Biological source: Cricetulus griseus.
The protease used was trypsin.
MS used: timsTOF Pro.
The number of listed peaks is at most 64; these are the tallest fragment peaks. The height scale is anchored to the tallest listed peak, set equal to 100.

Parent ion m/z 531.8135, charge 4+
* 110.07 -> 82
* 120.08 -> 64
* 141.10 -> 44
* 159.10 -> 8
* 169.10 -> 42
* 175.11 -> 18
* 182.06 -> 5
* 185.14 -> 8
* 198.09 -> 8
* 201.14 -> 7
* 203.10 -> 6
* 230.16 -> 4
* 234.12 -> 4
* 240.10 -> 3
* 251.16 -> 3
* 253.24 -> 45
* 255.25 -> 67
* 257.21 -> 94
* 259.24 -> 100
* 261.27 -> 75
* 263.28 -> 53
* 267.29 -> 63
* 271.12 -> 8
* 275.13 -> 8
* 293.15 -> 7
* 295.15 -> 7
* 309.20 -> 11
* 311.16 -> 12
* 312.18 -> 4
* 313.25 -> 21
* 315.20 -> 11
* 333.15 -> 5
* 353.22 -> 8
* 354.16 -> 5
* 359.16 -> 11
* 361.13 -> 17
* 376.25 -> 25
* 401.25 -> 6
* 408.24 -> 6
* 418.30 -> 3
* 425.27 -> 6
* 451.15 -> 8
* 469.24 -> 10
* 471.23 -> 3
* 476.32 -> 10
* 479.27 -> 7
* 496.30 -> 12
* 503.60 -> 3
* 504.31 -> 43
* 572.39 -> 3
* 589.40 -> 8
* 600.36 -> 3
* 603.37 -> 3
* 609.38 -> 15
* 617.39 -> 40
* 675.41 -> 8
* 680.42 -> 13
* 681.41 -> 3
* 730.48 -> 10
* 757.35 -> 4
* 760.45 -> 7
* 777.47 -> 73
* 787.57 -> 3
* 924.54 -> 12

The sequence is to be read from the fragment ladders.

Charge 4+ and m/z 531.8135 put the neutral mass of the precursor at 2123.225 Da.

For the y series, read from the C-terminus and start from water plus a proton (19.018):
y2 312.18: +293.16 = a gap (could be H + R, in either order)
y3 425.27: +113.09 = L/I
y4 496.30: +71.03 = A
y5 609.38: +113.08 = L/I
y6 680.42: +71.04 = A
y7 777.47: +97.05 = P
y8 924.54: +147.07 = F
Taking the last y ion from MH+ leaves 1199.69 = residues not identified by this step

Here is the b series, read from the N-terminus and starting from a proton (1.007):
b1 376.25: +375.24 = A with the terminal +304.21
b2 504.31: +128.06 = Q
b3 617.39: +113.08 = L/I
b4 730.48: +113.09 = L/I

Given the precursor mass, the b ion at 730.48 and the y ion at 924.54 break bonds that are 470.22 apart: residues not identified by this step

The steps fix [TMTpro]-AQLL{470.22}FPALAL{293.16}, where a mass stands for residues that they leave open. Any L could be I.

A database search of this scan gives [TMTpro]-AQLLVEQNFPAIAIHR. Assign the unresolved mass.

The gap of 470.22 is VEQN, calculated 470.213.
The gap of 293.16 is HR, calculated 293.160.
Peptide mass: 2123.218 Da (calculated).

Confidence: 0.99
Identified fragments: 312.18 = y(2); 425.27 = y(3); 496.30 = y(4); 609.38 = y(5); 680.42 = y(6); 777.47 = y(7); 924.54 = y(8); 376.25 = b(1); 504.31 = b(2); 617.39 = b(3); 730.48 = b(4); 295.15 = y(2)-17; 408.24 = y(3)-17; 479.27 = y(4)-17; 760.45 = y(7)-17; 600.36 = b(3)-17; 476.32 = a(2); 589.40 = a(3); 353.22 = int. PAIA; 110.07 = immonium H; 120.08 = immonium F